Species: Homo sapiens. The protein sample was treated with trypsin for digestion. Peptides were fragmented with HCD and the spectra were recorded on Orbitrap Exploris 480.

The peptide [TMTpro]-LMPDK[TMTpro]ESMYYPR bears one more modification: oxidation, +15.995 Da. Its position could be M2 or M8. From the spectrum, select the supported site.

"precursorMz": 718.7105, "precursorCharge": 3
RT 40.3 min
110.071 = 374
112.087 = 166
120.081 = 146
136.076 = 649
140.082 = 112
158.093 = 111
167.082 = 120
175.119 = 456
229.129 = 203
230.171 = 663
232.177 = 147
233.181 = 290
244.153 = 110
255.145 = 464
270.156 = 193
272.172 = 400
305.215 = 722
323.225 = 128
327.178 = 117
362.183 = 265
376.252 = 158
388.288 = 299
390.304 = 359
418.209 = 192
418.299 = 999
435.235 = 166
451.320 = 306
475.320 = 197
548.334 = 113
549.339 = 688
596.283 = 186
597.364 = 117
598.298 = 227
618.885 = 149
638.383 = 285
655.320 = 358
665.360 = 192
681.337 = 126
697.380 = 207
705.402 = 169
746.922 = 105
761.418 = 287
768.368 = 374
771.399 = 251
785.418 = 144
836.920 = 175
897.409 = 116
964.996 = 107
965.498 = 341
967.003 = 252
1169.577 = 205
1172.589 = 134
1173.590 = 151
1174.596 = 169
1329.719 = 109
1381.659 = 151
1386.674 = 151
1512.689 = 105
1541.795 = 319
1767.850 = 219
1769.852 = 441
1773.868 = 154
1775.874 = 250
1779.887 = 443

A fit to b2 at 549.339, b7(2+) at 705.402 and b4 at 761.418 is obtained with M8 and not with M2. The modification resides on M8; written in full, [TMTpro]-LMPDK[TMTpro]ESM[Oxidation]YYPR.

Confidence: 99%
Explained peaks:
m/z 112.087: R-NH3 immonium
m/z 136.076: Y immonium
m/z 158.093: y1-NH3
m/z 175.119: y1
m/z 255.145: y2-NH3
m/z 272.172: y2
m/z 305.215: cleaved tag
m/z 390.304: a1
m/z 418.209: y3-NH3
m/z 418.299: b1
m/z 435.235: y3
m/z 549.339: b2
m/z 597.364: b5(2+)
m/z 598.298: y4
m/z 681.337: y5-CH4SO
m/z 697.380: prec-CH4SO(3+)
m/z 705.402: b7(2+)
m/z 761.418: b4
m/z 768.368: y6-CH4SO
m/z 897.409: y7-CH4SO
m/z 1329.719: y8-CH4SO
m/z 1541.795: y10-CH4SO